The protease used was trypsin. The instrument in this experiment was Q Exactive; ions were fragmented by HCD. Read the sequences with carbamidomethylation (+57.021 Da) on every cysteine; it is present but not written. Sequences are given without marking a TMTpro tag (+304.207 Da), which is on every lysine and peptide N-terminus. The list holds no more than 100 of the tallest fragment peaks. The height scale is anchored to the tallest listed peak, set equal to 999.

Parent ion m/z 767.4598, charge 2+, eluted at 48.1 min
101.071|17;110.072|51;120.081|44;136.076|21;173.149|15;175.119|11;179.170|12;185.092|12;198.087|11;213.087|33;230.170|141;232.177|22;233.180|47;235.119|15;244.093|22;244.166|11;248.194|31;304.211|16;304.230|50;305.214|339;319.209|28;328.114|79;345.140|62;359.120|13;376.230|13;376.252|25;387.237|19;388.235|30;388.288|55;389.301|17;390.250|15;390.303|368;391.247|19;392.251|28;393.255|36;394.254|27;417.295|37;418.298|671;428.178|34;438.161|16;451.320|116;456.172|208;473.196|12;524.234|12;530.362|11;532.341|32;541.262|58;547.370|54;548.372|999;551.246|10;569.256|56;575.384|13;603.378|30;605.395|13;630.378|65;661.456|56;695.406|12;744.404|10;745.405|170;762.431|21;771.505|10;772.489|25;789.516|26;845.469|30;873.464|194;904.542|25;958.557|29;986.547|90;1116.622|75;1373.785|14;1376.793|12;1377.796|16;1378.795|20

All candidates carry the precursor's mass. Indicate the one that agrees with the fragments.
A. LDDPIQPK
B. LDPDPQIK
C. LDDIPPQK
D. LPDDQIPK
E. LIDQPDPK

Chosen: D (LPDDQIPK). Series b and y, matched ions: 7 for A, 7 for B, 3 for C, 11 for D and 5 for E.

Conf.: 99%
Matched peaks: 101.071 = immonium Q; 185.092 = int(PD-CO); 213.087 = int(PD); 244.093 = int(DQ); 305.214 = whole tag; 328.114 = int(PDD); 359.120 = int(DDQ); 390.303 = a1; 418.298 = b1; 451.320 = y1; 456.172 = int(PDDQ); 530.362 = y2-H2O; 548.372 = y2; 569.256 = int(PDDQI); 630.378 = b3; 661.456 = y3; 745.405 = b4; 771.505 = y4-H2O; 772.489 = y4-NH3; 789.516 = y4; 845.469 = a5; 873.464 = b5; 904.542 = y5; 958.557 = a6; 986.547 = b6; 1116.622 = y7